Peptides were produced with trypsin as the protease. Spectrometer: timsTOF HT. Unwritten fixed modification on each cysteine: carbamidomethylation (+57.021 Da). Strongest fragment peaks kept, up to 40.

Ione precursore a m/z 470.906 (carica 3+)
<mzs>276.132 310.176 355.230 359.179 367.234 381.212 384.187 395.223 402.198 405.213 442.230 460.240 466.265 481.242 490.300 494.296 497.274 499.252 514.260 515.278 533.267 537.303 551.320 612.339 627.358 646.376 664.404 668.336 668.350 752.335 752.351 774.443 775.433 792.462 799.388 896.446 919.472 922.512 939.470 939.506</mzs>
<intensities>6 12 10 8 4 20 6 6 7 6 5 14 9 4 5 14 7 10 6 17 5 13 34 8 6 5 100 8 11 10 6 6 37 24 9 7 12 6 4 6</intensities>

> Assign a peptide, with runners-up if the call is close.
DGTKIPMMINYK
Conf.: probable

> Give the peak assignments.
310.18 [y2]; 384.19 [b4-H2O]; 402.20 [b4]; 497.27 [b5-H2O]; 515.28 [b5]; 537.30 [y4]; 612.34 [b6]; 668.35 [y5]; 799.39 [y6]; 896.45 [y7]

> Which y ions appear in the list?
y2, y4, y5, y6 and y7.

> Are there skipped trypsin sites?
1, after K4.

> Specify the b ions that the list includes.
b4, b5 and b6.